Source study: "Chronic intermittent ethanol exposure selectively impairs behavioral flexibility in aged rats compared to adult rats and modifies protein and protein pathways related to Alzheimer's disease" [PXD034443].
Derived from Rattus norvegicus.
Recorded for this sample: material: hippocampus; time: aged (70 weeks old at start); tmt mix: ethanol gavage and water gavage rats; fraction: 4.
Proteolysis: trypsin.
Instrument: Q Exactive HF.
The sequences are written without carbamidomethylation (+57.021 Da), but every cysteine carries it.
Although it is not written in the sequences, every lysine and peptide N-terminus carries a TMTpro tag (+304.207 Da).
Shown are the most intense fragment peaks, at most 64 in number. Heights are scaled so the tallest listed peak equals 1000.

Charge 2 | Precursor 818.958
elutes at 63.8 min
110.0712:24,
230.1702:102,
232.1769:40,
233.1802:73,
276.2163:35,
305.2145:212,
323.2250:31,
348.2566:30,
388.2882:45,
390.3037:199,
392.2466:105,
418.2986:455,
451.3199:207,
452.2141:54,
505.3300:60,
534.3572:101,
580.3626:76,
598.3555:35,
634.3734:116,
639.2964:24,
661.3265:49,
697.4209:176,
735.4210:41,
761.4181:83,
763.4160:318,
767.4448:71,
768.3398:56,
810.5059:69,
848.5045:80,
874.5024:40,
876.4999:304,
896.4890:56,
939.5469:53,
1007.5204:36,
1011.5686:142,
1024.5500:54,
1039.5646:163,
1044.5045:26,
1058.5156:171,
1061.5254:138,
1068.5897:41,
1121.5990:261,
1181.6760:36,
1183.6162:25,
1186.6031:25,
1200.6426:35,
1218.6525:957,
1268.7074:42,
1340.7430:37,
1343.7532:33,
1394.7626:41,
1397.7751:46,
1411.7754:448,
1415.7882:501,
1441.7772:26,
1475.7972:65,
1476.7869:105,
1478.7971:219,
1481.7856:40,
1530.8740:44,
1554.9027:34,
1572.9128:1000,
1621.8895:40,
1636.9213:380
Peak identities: 451.3199 is y1+; 598.3555 is y2+; 761.4181 is y3+; 874.5024 is y4+; 392.2466 is b1+; 505.3300 is b2+; 634.3734 is b3+; 763.4160 is b4+; 876.4999 is b5+; 1039.5646 is b6+; 1186.6031 is b7+; 534.3572 is y2-CH4SO+; 697.4209 is y3-CH4SO+; 810.5059 is y4-CH4SO+; 939.5469 is y5-CH4SO+; 1068.5897 is y6-CH4SO+; 1181.6760 is y7-CH4SO+; 735.4210 is a4+; 848.5045 is a5+; 1011.5686 is a6+; 1636.9213 is precursor+; 305.2145 is intact tag
Sequence: SLEEIYM[Oxidation]K (confidence 99%)
Formula: C61[13C]14H123N11[15N]4O22S
Monoisotopic mass: 1635.9039 Da
Cleavages seen: 7 of 7
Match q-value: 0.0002
From protein: Protein IMPACT (Impact, Q5GFD9)
Species: Rattus norvegicus
Precursor neutral mass: 1635.901 Da
Order not fixed by the main ion series: none